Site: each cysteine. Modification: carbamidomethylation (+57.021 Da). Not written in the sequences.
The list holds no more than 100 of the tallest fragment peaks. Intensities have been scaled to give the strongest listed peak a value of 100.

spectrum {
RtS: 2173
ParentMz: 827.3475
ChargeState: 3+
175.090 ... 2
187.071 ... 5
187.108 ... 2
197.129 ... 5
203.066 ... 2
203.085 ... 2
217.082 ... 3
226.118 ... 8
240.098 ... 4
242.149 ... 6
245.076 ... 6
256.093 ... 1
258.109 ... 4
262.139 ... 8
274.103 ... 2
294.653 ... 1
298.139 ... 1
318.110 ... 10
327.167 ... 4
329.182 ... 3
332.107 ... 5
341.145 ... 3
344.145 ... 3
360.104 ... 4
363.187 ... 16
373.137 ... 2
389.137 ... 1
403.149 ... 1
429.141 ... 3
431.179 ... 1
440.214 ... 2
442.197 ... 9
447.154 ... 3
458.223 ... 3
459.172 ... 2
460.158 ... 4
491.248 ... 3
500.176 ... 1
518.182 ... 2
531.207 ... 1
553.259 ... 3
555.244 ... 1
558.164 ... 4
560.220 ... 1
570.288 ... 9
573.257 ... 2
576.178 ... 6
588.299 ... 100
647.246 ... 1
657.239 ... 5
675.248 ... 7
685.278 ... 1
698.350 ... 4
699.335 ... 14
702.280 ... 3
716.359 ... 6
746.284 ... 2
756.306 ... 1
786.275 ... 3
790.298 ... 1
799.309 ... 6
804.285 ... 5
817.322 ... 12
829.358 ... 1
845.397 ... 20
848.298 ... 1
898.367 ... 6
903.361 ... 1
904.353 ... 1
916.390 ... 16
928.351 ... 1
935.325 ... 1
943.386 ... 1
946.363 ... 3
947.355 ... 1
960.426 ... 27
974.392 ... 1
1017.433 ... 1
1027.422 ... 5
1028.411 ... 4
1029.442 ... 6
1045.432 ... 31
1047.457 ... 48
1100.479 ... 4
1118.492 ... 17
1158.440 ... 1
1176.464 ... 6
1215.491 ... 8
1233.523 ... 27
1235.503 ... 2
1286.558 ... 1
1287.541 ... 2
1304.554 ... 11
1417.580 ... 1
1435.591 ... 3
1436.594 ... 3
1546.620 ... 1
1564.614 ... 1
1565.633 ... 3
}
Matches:
1. AAVSEDEDVEMADASDEQPQTDK (prob. 99%)
Modifications: none | Elemental formula: C98H154N26O47S | Calculated mass: 2479.0180 Da | Mass error: +1.1 ppm | Intensity explained: 82% | Cleavages seen: 18 of 22 | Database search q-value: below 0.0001 | Protein: PWWP domain-containing protein (SMACR_04341, A0A8S9A1I4) | Position in protein: 323-345 | Taxon: Sordaria macrospora | Order not fixed by the main ion series: A1-V3, E7-D8, D22-K23
Peak assignments: {"588.299": "y5", "1047.457": "y9", "1045.432": "b10", "960.426": "y8", "1233.523": "y11", "845.397": "y7", "1118.492": "y10", "363.187": "y3", "916.390": "b9", "699.335": "y6-NH3", "817.322": "b8", "1304.554": "y12", "318.110": "internal MAD", "570.288": "y5-H2O", "226.118": "internal QP", "262.139": "y2", "1176.464": "b11", "799.309": "b8-H2O", "245.076": "internal ED", "1029.442": "y9-H2O", "716.359": "y6", "898.367": "b9-H2O", "242.149": "b3", "187.071": "internal AD", "1027.422": "b10-H2O", "332.107": "internal SED", "698.350": "y6-H2O", "327.167": "internal PQT", "360.104": "internal DED", "258.109": "internal EQ", "1100.479": "y10-H2O", "240.098": "internal EQ-H2O", "447.154": "internal EMAD", "344.145": "internal EDV", "1436.594": "y13 iso1", "217.082": "internal SE", "458.223": "b5", "491.248": "y4", "1435.591": "y13", "329.182": "b4", "187.108": "internal VS", "373.137": "internal DEQ", "203.066": "internal SD", "440.214": "b5-H2O", "1287.541": "y12-NH3", "175.090": "internal MA-CO", "274.103": "internal DAS", "203.085": "internal MA", "459.172": "internal DEDV", "573.257": "b6", "1417.580": "y13-H2O", "1286.558": "y12-H2O", "555.244": "b6-H2O", "431.179": "internal VSED", "943.386": "y8-NH3", "294.653": "y5(2+)", "1017.433": "a10", "256.093": "internal DAS-H2O", "1546.620": "y14-H2O"}

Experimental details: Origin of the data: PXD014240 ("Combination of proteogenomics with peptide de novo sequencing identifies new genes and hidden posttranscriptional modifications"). The sample was obtained from Sordaria macrospora. The sample: strain: R19027 (wild type); genotype: wild type; genome: PRJNA391581; material: mycelium; time: 7 days; medium: BMM liquid medium; method: trypsin digestion, pH 8. Digestion of the proteins employed trypsin.